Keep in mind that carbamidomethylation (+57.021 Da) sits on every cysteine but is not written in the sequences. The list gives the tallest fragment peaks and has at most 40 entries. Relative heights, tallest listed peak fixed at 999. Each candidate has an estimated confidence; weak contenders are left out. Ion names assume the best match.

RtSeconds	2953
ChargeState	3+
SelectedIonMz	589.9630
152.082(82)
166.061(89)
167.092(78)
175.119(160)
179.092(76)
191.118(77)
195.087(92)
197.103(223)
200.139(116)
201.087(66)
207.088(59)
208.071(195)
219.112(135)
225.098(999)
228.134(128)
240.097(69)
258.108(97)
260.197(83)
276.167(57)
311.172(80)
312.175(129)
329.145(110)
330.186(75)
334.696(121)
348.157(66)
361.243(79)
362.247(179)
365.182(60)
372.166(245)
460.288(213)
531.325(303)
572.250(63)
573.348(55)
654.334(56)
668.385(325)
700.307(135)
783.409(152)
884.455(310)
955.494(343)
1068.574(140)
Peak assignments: y1 +R = 175.119, y2 +T = 276.167, y4 +AL = 460.288, y5 +A = 531.325, y6 +H = 668.385, y6++ = 334.696, y7 +D = 783.409, y8 +T = 884.455, y9 +A = 955.494, y10 +L = 1068.574, b2 +SH = 225.098, b3 +F = 372.166, b5 +AE = 572.250, b6 +Q = 700.307, y12-H2O++ = 654.334, b2-H2O = 207.088, a2 = 197.103, internal FA-CO = 191.118, internal AE = 201.087, internal FA = 219.112, internal EQ-H2O = 240.097, internal EQ = 258.108, internal AEQ = 329.145, internal FAE = 348.157
Sequence: SHFAEQLATDHAALTR
Confidence in the match: 99%
Alternative assignments: nothing close
Mods: none; Molecular formula: C76H118N24O25; Cleavages seen: 12 of 15

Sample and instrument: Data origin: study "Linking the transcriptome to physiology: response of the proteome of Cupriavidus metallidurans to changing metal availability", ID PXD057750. Species sampled: Cupriavidus metallidurans CH34. Sample details: medium: Tris-buffered mineral salt medium with sodium gluconate. Digested with trypsin. These are HCD spectra acquired on Orbitrap Exploris 480.